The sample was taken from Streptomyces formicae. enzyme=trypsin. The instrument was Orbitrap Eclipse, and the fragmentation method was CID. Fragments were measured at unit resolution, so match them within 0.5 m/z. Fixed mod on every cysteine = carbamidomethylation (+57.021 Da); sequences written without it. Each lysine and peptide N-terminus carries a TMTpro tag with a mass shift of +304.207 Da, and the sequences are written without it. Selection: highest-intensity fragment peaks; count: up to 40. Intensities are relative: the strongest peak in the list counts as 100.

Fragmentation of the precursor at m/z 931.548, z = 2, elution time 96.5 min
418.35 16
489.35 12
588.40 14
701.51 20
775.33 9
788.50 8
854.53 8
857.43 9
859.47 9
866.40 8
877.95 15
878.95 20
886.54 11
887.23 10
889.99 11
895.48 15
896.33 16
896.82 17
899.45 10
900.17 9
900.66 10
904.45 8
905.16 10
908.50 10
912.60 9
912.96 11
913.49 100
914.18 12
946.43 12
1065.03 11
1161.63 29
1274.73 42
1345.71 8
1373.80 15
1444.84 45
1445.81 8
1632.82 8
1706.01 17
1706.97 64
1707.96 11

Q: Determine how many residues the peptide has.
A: The peptide has 15 residues.

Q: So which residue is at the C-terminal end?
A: Arginine, i.e. R.

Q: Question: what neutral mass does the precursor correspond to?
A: 1861.081 Da. Working: subtract the proton mass 1.00728 from the m/z, then multiply by 2.

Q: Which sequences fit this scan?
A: IAVLSQASSALWVGR
Probability: 0.99

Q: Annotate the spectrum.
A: y14+ 1444.84 | y12+ 1274.73 | y11+ 1161.63 | b4+ or y6+ 701.51 | b1+ 418.35 | y13+ 1373.80 | b3+ 588.40 | b2+ 489.35 | y9+ 946.43 | b6-NH3+ 899.45 | y8-H2O+ 857.43 | b11+ 1345.71 | y7+ or b5+ 788.50 | y14+ isotope 1445.81

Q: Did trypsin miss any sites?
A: None.

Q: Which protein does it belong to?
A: Uncharacterized protein (KY5_6409c, A0A291QIS1), residues 236 to 250.